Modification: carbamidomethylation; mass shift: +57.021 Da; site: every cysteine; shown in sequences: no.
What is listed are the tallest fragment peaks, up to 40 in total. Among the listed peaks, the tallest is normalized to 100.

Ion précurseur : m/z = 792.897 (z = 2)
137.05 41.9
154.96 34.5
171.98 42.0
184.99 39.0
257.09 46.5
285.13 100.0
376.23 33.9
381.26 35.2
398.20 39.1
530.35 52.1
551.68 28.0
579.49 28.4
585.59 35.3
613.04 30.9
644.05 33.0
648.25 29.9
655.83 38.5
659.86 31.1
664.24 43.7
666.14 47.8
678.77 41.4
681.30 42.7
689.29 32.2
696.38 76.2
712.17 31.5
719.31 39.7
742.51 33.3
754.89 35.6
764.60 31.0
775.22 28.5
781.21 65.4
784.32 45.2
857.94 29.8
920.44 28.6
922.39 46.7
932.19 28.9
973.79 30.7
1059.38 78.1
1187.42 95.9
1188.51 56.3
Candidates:
1) GNLIQHQQGHTGER[Label:13C(6)15N(4)] | 0.99
Calculated mass: 1583.7792 Da
Precursor neutral mass: 1583.779 Da
Order not fixed by the main ion series: G1-N2, G9-E13
Labelled peaks: y1 (184.99); y6 (666.14); y8 (922.39); y9 (1059.38); y9++ (530.35); y10 (1187.42); b2 (171.98); b3 (285.13); b4 (398.20); y6-H2O (648.25); b2-NH3 (154.96); a3 (257.09); y10 M+1 (1188.51)

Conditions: Sample source (organism): Homo sapiens. For these measurements the instrument was Orbitrap Fusion. Fragment m/z values are accurate only to about 0.5.